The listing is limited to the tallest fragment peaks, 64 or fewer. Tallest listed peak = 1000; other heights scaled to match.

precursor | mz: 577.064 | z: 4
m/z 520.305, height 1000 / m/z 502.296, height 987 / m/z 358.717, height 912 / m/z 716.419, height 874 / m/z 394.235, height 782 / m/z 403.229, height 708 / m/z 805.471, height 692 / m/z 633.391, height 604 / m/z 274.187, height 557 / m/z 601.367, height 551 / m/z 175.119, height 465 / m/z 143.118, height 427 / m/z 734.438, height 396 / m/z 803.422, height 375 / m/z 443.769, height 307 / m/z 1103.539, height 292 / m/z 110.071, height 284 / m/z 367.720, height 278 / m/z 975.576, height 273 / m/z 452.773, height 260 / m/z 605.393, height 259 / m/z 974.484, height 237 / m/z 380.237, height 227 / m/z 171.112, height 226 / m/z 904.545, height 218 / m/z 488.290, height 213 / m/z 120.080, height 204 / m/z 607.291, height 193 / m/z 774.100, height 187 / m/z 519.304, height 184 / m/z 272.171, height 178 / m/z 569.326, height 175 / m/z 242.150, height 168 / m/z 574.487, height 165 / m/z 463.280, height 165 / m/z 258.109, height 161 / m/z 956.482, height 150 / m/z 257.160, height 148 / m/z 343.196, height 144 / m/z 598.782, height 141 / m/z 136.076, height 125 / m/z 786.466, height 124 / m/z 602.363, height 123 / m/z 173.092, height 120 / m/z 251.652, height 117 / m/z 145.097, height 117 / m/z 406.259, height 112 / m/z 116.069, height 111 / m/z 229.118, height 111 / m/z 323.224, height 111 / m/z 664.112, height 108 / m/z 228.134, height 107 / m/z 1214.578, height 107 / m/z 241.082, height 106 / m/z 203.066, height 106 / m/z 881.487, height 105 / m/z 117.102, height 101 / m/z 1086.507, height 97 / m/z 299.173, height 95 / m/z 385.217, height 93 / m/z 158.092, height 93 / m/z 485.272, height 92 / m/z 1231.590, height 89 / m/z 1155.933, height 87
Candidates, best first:
#1 [+304.2071]-GTGLTAVAVQEGNSDVVEVR	0.99
PTMs: a TMTpro tag on the N-terminus; Matched intensity: 67%; Protein's organism: Homo sapiens
Annotation: internal GL-CO (143.118); internal TA-CO (145.097); y1-NH3 (158.092); internal GL (171.112); internal TA (173.092); y1 (175.119); internal SD (203.066); internal VQ (228.134); internal VE (229.118); internal AVA (242.150); y4(2+) (251.652); y2-NH3 (257.160); internal QE (258.109); y2 (274.187); internal AVQ (299.173); internal GLTA (343.196); y3-H2O (385.217); y3 (403.229); b2 (463.280); y4-NH3 (485.272); y4 (502.296); b3 (520.305); y5 (601.367); a4 (605.393); y11-H2O(2+) (607.291); b4 (633.391); b5-H2O (716.419); b5 (734.438); y7 (803.422); b6 (805.471); b7 (904.545); y9-H2O (956.482); y9 (974.484); b8 (975.576); y10-NH3 (1086.507); y10 (1103.539); y11-NH3 (1214.578); y11 (1231.590)

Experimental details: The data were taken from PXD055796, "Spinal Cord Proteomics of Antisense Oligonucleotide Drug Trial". The sample was sourced from Homo sapiens. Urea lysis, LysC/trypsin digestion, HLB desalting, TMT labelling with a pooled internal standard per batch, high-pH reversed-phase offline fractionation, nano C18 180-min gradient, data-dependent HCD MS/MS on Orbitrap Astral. Conditions of this sample: run type: fraction series; material: spinal cord tissue; extract: high-pH reversed-phase peptide fraction; fraction: 57. Protease used: trypsin. Instrument used: Orbitrap Astral. Fragmentation used: HCD.